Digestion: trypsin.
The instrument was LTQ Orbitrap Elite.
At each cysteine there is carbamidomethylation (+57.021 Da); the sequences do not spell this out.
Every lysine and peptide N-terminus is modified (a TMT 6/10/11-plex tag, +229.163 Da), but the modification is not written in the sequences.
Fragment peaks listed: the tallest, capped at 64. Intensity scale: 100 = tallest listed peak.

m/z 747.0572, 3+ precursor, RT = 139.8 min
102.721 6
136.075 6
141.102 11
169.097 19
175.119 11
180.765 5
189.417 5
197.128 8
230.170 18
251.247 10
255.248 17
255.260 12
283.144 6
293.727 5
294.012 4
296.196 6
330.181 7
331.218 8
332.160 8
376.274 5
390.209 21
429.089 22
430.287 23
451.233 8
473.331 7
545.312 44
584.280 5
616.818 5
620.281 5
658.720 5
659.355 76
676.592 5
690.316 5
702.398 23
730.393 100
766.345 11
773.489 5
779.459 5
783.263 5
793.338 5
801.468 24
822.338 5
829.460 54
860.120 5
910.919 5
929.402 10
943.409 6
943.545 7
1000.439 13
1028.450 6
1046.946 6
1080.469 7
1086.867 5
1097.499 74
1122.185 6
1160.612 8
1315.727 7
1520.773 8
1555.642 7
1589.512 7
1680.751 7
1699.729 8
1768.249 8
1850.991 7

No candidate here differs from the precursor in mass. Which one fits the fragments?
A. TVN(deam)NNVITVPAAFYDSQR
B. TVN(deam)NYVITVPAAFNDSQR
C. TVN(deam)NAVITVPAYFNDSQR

C. Matching the b and y ions to the spectrum gives 6 for A, 7 for B and 12 for C.

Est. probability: 98%
Fragment assignments: 136.075 [imm(Y)] | 141.102 [internal PA-CO] | 169.097 [internal PA] | 175.119 [y1] | 197.128 [internal VP] | 230.170 [whole tag] | 331.218 [b1] | 332.160 [internal PAY] | 390.209 [y3] | 430.287 [b2] | 545.312 [b3] | 659.355 [b4] | 702.398 [a5] | 730.393 [b5] | 766.345 [y6] | 801.468 [a6] | 829.460 [b6] | 929.402 [y7] | 1000.439 [y8] | 1080.469 [y9-NH3] | 1097.499 [y9]